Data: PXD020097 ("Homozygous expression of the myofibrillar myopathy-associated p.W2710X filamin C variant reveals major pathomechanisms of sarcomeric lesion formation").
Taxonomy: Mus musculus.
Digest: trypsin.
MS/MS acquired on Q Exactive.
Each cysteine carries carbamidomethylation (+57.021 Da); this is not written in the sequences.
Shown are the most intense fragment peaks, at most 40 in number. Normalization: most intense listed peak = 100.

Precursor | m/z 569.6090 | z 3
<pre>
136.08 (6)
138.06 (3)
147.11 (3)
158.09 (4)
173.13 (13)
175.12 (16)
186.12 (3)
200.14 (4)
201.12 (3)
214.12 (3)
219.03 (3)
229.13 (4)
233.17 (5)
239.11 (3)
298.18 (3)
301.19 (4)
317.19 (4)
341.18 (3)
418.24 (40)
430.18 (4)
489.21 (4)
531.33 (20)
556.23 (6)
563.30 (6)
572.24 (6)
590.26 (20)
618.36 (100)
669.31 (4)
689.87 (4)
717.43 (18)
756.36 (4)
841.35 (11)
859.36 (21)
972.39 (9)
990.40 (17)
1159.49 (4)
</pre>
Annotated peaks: y1+ +R 175.12, y3+ +AA 317.19, y4+ +T 418.24, y5+ +I 531.33, y6+ +S 618.36, y7+ +V 717.43, b4+ 489.21, b5+ +T 590.26, b8+ +PGD 859.36, b8++ 430.18, b9+ +M 990.40, y1-NH3+ 158.09, y2-NH3+ 229.13, b5-H2O+ 572.24, b6-H2O+ 669.31, b8-H2O+ 841.35, b9-H2O+ 972.39, int(SI-CO) 173.13, int(SI) 201.12, int(HT) 239.11, immonium Y 136.08
Peptide call: TSYHTPGDMVSITAAR
Estimated probability: 0.99
Molecular formula: C72H115N21O25S
Mass error: -2.5 ppm
Bond coverage: 9 of 15
From protein: Nebulin (Neb, A0A571BF58)
Position in protein: 1374-1389
Precursor neutral mass: 1705.805 Da